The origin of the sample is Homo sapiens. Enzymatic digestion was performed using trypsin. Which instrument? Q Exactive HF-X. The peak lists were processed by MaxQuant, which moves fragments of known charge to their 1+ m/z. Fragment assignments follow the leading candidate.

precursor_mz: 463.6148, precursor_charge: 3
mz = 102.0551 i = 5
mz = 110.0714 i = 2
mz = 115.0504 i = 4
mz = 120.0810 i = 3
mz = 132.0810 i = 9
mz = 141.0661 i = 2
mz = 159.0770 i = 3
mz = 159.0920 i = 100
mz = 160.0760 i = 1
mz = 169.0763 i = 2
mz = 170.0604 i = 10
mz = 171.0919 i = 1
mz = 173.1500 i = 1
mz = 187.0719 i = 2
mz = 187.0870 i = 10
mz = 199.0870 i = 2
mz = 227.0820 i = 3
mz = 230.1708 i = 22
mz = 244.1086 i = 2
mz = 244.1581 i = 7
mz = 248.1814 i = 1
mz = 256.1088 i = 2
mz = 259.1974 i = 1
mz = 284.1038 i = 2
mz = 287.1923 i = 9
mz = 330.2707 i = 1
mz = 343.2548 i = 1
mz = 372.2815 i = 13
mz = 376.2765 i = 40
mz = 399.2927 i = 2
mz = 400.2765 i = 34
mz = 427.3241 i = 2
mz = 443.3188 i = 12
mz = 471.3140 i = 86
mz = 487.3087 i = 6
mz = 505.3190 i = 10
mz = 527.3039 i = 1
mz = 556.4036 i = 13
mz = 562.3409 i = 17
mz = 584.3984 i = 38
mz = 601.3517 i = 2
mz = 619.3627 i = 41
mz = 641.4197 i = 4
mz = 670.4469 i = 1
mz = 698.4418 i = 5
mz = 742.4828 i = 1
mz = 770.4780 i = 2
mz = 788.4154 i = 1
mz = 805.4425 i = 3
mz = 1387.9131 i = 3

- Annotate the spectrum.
  m/z 102.0551: immonium E
m/z 115.0504: internal-GG
m/z 159.0770: internal-GE-CO
m/z 159.0920: immonium W
m/z 187.0719: internal-GE
m/z 230.1708: cleaved tag
m/z 244.1086: internal-WG
m/z 244.1581: y2-H2O++
m/z 259.1974: a1
m/z 287.1923: b1
m/z 372.2815: a2
m/z 376.2765: y1
m/z 400.2765: b2
m/z 443.3188: a3
m/z 471.3140: b3
m/z 487.3087: y2-H2O
m/z 505.3190: y2
m/z 556.4036: a4
m/z 562.3409: y3
m/z 584.3984: b4
m/z 601.3517: y4-H2O
m/z 619.3627: y4
m/z 742.4828: a5
m/z 770.4780: b5
m/z 788.4154: y5-NH3
m/z 805.4425: y5

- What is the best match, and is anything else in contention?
  [+229.1629]-GIALWGGEK[+229.1629]
ID confidence: near certain, 99%
Not ruled out: n/a

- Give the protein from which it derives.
  Eukaryotic translation initiation factor 3 subunit B (EIF3B, P55884), residues 356 to 364.

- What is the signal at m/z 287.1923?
  m/z 287.1923 corresponds to b1, i.e. the first residue (G), charge 1+.